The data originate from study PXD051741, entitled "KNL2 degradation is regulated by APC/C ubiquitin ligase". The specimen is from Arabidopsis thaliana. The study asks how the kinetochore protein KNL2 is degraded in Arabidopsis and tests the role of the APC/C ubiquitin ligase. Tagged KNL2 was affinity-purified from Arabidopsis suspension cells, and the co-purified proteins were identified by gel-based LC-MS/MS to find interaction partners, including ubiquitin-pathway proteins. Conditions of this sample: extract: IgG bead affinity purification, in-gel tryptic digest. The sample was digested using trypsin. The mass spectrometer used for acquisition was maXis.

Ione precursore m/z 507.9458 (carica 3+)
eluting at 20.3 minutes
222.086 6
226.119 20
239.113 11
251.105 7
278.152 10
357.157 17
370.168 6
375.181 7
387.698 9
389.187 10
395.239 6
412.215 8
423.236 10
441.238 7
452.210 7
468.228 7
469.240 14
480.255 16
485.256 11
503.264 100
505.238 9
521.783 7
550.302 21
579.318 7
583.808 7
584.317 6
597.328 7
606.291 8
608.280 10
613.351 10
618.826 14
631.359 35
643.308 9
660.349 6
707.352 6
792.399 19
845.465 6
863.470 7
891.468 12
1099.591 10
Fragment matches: 278.152 is y2 +MK; 503.264 is y4 +PQ; 631.359 is y5 +K; 521.783 is y9(2+); 1099.591 is y10 +G; 550.302 is y10(2+); 618.826 is y11(2+) +H; 423.236 is b4; 480.255 is b5 +G; 792.399 is b8 +PTN; 891.468 is b9 +V; 389.187 is y3-17; 485.256 is y4-18; 660.349 is b7-18; 387.698 is b8-18(2+); 395.239 is a4; 863.470 is a9; 226.119 is int(PQ); 239.113 is int(TH); 357.157 is int(PQM); 370.168 is int(GPTN); 412.215 is int(PTNV)
Peptide call: ALTHGPTNVKPQMK [99%]
Modified residues: none
Formula: C66H112N20O19S
Monoisotopic mass: 1520.8133 Da
Mass error: +1.5 ppm
Backbone bonds with an ion: 7 of 13
Specificity: one end was not made by the enzyme
Order not shown by the fragments: A1-T3, P6-N8, P11-Q12, M13-K14